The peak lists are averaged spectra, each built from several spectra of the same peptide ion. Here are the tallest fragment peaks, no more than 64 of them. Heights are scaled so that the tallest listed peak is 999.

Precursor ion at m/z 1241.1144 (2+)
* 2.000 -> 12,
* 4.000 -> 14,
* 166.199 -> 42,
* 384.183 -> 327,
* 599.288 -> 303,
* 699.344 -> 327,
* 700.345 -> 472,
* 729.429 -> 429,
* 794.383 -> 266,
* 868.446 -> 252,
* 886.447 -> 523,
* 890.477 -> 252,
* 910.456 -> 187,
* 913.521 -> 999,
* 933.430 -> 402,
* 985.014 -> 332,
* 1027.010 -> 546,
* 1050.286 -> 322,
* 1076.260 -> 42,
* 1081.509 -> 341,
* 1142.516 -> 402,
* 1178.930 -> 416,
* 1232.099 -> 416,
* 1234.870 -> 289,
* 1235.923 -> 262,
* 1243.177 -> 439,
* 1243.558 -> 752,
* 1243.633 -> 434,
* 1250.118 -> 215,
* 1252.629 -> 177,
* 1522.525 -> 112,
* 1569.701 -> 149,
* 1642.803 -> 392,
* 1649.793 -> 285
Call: AEQTGPLAAAGGGDDDAAPSVSLAALR
Confidence: low, 60%
Ions assigned: QTGP internal (384.183) | b10 (910.456) | y9 (913.521) | b13 (1081.509) | precursor-H2O^2+ (1232.099) | y18 (1642.803)

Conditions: Source organism: Zea mays. Fragmented using CID.